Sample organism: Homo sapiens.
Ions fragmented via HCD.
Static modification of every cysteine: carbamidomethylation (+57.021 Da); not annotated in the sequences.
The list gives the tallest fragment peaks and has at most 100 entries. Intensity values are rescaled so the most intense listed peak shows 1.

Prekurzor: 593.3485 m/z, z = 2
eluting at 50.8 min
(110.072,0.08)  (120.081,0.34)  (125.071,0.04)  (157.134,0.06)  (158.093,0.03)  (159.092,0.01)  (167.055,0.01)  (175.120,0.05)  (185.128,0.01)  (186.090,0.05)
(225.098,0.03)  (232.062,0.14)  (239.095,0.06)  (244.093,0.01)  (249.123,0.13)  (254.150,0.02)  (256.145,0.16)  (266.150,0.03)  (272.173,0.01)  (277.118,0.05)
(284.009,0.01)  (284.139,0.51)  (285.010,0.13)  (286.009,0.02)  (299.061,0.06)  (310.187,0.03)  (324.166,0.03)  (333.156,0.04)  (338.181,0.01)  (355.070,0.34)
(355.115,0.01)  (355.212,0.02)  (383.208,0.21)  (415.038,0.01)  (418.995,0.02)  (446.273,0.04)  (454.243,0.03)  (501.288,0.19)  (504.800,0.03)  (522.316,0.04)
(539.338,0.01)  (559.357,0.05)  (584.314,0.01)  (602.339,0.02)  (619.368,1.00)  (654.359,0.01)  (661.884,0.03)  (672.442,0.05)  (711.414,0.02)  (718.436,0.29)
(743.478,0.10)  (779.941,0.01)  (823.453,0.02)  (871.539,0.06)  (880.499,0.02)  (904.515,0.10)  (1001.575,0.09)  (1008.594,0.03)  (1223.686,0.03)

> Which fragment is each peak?
175.120 y1; 522.316 y4; 619.368 y5; 310.187 y5(2+); 718.436 y6; 904.515 y7; 1001.575 y8; 501.288 y8(2+); 185.128 b2; 158.093 y1-17; 602.339 y5-17; 157.134 a2; 256.145 int(PW-28); 284.139 int(PW); 383.208 int(PWV); 110.072 imm. H; 159.092 imm. W

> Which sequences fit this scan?
ALPWVPPHLR (confidence 0.99)